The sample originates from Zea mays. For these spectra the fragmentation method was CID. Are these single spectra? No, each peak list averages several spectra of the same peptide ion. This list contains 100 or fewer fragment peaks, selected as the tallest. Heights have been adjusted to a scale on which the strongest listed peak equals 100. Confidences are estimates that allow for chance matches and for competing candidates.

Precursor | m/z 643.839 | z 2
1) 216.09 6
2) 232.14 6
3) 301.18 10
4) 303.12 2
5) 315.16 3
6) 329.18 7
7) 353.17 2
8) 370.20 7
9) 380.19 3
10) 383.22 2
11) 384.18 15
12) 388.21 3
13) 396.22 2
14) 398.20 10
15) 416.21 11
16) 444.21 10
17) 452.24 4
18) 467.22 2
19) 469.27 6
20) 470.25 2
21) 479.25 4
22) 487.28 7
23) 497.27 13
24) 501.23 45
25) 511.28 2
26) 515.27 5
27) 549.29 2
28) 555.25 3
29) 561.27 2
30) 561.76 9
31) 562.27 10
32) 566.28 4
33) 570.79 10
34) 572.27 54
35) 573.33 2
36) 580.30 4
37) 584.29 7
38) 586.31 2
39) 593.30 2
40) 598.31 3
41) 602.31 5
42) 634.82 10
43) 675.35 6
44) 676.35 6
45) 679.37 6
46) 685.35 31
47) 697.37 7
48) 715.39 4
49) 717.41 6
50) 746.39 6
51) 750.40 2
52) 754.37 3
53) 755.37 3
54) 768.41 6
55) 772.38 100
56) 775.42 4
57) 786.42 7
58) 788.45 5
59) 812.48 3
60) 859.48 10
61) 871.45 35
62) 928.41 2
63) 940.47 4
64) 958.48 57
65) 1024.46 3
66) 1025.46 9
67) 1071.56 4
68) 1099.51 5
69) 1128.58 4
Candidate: TGGLSVSLAGPDGR
Confidence: firm
Lower-ranked matches: none in contention
Modified residues: none
Chemical formula: C53H91N17O20
Residues the ladder does not order: P11-D12, G13-R14
Fragment matches: b3 at 216.09 | y2 at 232.14 | a4 at 301.18 | internal GGLS at 315.16 | b4 at 329.18 | a5 at 388.21 | b5-H2O at 398.20 | b5 at 416.21 | y4 at 444.21 | a6 at 487.28 | b6-H2O at 497.27 | y5 at 501.23 | b6 at 515.27 | y6-NH3 at 555.25 | y6 at 572.27 | b7-H2O at 584.29 | y13²⁺ at 593.30 | b7 at 602.31 | p-H2O²⁺ at 634.82 | y7 at 685.35 | b8-H2O at 697.37 | b8 at 715.39 | y8-H2O at 754.37 | b9-H2O at 768.41 | y8 at 772.38 | b9 at 786.42 | y9 at 871.45 | y10-H2O at 940.47 | y10 at 958.48 | y11 at 1071.56 | y12 at 1128.58